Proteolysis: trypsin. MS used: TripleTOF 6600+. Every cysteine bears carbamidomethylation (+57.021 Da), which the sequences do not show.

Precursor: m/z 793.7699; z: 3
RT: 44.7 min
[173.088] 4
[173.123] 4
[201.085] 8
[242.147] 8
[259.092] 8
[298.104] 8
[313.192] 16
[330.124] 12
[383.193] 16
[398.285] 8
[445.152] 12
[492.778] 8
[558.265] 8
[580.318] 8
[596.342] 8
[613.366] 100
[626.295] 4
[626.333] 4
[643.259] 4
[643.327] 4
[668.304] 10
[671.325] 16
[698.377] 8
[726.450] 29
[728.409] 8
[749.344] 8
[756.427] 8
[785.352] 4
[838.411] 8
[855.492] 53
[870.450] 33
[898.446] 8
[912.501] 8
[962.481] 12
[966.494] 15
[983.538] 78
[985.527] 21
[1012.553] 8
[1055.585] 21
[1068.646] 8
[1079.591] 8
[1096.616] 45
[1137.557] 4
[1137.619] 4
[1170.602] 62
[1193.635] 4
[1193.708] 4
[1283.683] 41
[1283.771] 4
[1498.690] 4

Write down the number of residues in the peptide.
21 residues in total.

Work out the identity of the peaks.
259.092 -> internal EE; 313.192 -> b3; 492.778 -> y8++; 596.342 -> y5-NH3; 613.366 -> y5; 626.295 -> b6-NH3; 643.327 -> b6; 726.450 -> y6; 855.492 -> y7; 870.450 -> b8; 966.494 -> b9-NH3; 983.538 -> b9; 1055.585 -> y9; 1079.591 -> b10-NH3; 1096.616 -> b10; 1170.602 -> y10; 1283.683 -> y11

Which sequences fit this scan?
* LAQICGLNLIIDAEELPELVR (0.99)